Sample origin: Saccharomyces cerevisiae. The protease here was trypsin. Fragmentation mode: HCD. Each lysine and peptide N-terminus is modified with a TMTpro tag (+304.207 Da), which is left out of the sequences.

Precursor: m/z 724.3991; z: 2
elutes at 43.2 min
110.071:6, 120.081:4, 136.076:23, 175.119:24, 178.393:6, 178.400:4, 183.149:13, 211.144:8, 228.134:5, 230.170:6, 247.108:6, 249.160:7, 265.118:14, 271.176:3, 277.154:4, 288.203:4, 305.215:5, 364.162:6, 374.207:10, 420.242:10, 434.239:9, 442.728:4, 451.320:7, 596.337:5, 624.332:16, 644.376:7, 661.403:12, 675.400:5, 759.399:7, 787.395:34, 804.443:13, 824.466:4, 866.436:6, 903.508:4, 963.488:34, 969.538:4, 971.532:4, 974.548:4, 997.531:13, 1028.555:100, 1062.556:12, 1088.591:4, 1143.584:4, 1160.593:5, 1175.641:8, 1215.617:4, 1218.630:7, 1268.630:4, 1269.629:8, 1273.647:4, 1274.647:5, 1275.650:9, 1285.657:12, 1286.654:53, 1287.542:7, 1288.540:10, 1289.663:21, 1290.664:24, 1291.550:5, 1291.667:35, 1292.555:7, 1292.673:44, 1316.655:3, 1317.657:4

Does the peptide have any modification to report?
No.

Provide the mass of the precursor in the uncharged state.
1446.784 Da, the result of (m/z minus 1.00728) times 2.

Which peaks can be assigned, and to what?
120.081 imm(F) | 136.076 imm(Y) | 175.119 y1 | 271.176 y2-NH3 | 288.203 y2 | 305.215 cleaved tag | 374.207 YPI internal | 420.242 b1 | 434.239 y3-NH3 | 596.337 a3 | 624.332 b3 | 644.376 y5-NH3 | 661.403 y5 | 759.399 a4 | 787.395 b4 | 824.466 y6 | 866.436 b5-H2O | 969.538 a6 | 971.532 y7 | 997.531 b6 | 1028.555 y8 | 1160.593 b7

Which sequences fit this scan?
- DGFYPIYIR, probability 99%

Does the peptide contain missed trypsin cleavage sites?
Missed sites: 0.

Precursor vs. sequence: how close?
The computed m/z is 724.3989; the error is therefore +0.3 ppm.